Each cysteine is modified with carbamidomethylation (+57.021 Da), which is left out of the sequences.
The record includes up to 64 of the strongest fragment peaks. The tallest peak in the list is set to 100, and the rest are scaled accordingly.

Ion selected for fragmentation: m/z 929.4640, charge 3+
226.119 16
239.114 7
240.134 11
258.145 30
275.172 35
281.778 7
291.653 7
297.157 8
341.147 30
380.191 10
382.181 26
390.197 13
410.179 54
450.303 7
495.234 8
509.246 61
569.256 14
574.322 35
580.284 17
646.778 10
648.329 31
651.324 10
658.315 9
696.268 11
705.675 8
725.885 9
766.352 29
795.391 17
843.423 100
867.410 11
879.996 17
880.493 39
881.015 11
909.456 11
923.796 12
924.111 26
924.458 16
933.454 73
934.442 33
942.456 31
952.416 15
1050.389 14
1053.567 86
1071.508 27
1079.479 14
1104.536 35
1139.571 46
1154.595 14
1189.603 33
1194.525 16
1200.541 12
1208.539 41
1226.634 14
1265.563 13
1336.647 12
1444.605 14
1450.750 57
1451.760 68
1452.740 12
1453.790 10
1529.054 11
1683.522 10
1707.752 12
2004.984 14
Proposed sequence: [Carbamyl]-QTHVAADQGQEKPQATPLPGDALDQK
Estimated probability: 99%
Formula: C117H188N36O43
Calculated monoisotopic mass: 2785.3631 Da
Error: +2.5 ppm
Share of listed intensity explained: 57%
Protein's organism: Homo sapiens
Measured neutral mass: 2785.370 Da
Order not shown by the fragments: Q1-H3, Q8-Q10, P13-A15, P17-L18, P19-D21, A22-L23, Q25-K26
Peak identities:
ion	m/z
PQ internal	226.119
TH internal	239.114
y2-NH3+	258.145
y2+	275.172
PQA internal	297.157
PGDA internal	341.147
a3+	382.181
y3+	390.197
b3+	410.179
b4+	509.246
PGDALD internal	569.256
y5+	574.322
b5+	580.284
b6+	651.324
y14++	725.885
b7+	766.352
y8+	843.423
b16++	867.410
y17-H2O++	909.456
prec-NH3+++	923.796
y10+	1053.567
b10+	1079.479
y22++	1139.571
y11+	1154.595
b11+	1208.539
b12+	1336.647
y14+	1450.750
y14+ iso1	1451.760

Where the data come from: The material is from Homo sapiens. His10-SUMO-2 conjugates purified in one step under denaturing conditions, digested, and analysed by label-free LC-MS/MS on a Q Exactive. Experimental condition: strain: U2OS; treatment: hydroxyurea; time: 24 h; extract: His10-SUMO-2 conjugate purification (denaturing). Peptides were produced with trypsin as the protease. Fragmentation by HCD.